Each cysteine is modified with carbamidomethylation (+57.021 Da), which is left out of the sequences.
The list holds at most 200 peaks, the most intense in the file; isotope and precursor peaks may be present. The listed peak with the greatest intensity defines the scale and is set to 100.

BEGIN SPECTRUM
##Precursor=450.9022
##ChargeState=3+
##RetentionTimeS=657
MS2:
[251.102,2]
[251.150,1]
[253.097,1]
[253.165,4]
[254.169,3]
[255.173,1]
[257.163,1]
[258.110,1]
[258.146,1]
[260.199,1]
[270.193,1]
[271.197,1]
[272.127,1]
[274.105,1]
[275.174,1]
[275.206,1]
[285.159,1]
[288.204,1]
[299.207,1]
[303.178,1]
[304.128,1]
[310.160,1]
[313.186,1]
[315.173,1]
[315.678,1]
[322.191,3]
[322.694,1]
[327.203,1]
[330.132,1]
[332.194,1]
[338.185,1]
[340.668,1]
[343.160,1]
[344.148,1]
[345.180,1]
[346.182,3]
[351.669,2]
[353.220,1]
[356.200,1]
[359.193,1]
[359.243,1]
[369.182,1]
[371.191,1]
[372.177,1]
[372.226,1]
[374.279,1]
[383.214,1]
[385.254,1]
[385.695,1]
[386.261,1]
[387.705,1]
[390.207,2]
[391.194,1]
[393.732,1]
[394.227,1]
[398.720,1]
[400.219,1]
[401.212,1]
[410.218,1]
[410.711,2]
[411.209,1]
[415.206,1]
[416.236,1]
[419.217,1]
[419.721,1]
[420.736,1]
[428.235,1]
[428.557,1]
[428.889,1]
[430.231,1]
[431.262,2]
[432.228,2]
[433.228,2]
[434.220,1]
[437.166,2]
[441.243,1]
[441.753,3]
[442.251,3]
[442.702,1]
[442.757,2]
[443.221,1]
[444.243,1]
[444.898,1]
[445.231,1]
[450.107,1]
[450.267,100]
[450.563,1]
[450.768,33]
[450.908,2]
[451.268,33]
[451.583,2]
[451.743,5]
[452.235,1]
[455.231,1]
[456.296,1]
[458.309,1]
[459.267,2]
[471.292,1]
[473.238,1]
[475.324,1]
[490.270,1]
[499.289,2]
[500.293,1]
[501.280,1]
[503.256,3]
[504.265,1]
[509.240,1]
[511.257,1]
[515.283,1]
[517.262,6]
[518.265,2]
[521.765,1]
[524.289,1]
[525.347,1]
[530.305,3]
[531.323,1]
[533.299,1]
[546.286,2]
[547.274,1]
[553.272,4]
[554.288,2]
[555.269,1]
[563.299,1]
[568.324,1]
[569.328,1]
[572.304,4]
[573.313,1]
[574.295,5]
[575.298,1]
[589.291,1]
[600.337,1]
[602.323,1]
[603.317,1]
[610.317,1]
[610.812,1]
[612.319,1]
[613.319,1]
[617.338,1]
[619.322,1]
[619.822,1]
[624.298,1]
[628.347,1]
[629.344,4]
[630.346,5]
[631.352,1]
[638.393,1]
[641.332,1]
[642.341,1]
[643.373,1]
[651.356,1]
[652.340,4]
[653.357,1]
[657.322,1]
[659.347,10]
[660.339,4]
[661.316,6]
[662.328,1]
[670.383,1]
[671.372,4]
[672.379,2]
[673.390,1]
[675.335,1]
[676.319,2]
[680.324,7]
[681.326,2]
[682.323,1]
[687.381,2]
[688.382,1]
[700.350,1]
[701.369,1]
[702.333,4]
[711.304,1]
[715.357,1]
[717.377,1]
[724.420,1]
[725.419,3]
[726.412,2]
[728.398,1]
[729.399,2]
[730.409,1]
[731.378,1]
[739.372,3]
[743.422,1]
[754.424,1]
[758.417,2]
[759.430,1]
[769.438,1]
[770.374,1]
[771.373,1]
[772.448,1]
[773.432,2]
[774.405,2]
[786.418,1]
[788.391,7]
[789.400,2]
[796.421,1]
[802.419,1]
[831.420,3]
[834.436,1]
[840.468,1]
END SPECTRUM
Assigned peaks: 359.193 -> y3 | 430.231 -> y4 | 517.262 -> y5 | 680.324 -> y6 | 340.668 -> y6++ | 515.283 -> b5 | 258.146 -> b5++ | 572.304 -> b6 | 671.372 -> b7 | 834.436 -> b8 | 554.288 -> b6-H2O | 653.357 -> b7-H2O | 643.373 -> a7 | 444.898 -> precursor-H2O+++ | 445.231 -> precursor-NH3+++ | 518.265 -> y5 iso1 | 672.379 -> b7 iso1 | 681.326 -> y6 iso1 | 682.323 -> y6 iso2
Proposed peptide: ATKVDGVYSADPK (highly likely)
Elemental formula: C59H95N15O21; Calculated monoisotopic mass: 1349.6827 Da; Error: +1.5 ppm; Matched intensity: 9%; Bond coverage: 6 of 12; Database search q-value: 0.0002; Organism: Myxococcus xanthus; Precursor neutral mass: 1349.685 Da; Stretches of unproven order: A1-D5, D11-K13
Probable second peptide in the scan: IEEALGNR, charge 2, m/z 451.24; its peaks: 346.182 -> y3 | 372.177 -> b3 | 459.267 -> y4 | 530.305 -> y5 | 613.319 -> b6 | 659.347 -> y6 | 788.391 -> y7

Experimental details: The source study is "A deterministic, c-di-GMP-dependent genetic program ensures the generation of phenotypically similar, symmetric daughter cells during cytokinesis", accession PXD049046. Species sampled: Myxococcus xanthus. Conditions of this sample: material: cells; treatment: biotin 100 µM and cephalexin 35 µg/ml; time: 4 h; medium: 1% CTT liquid medium; extract: streptavidin enrichment of biotinylated proteins, on-bead tryptic digest. Digestion was done with trypsin. Note that the data were acquired on Orbitrap Exploris 480 with HCD fragmentation.